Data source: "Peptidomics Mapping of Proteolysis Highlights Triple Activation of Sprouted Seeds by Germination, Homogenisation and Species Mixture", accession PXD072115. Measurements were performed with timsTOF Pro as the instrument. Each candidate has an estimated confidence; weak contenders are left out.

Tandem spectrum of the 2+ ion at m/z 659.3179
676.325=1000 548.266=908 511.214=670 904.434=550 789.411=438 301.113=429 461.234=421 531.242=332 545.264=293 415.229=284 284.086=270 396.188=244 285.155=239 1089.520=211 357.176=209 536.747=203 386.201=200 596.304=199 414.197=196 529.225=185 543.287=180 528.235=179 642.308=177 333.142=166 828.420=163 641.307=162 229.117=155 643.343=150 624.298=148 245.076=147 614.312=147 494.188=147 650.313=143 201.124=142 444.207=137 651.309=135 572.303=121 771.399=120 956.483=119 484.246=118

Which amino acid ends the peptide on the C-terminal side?
It is aspartate (D).

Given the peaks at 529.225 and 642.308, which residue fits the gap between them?
A difference of 113.083 is observed; it matches leucine or isoleucine (L/I), residue mass 113.084.

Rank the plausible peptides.
1. EVGQDIQSKAQD, probability 0.99

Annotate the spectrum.
676.33: y_6
548.27: y_5
511.21: b_5-H2O
904.43: y_8
789.41: y_7
301.11: internal GQD
461.23: y_4
531.24: y_5-NH3
545.26: y_10 2+
415.23: internal QSKA
396.19: b_4-H2O
285.16: internal VGQ
1089.52: y_10
357.18: internal QDI
536.75: y_10-NH3 2+
386.20: y_7-H2O 2+
414.20: b_4
529.23: b_5
642.31: b_6
333.14: y_3
229.12: b_2
624.30: b_6-H2O
245.08: y_2-NH3
614.31: a_6
650.31: p-H2O 2+
201.12: a_2
444.21: y_4-NH3
771.40: y_7-H2O
484.25: b_9-H2O 2+

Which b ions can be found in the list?
b2, b4, b5 and b6.

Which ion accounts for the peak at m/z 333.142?
What appears at m/z 333.142 is y_3, namely the last 3 residues (AQD), charge 1+.

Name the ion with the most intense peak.
m/z 676.325 represents y_6, namely the last 6 residues (QSKAQD), charge 1+.

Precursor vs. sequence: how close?
By calculation the m/z is 659.3177, which means an error of +0.3 ppm.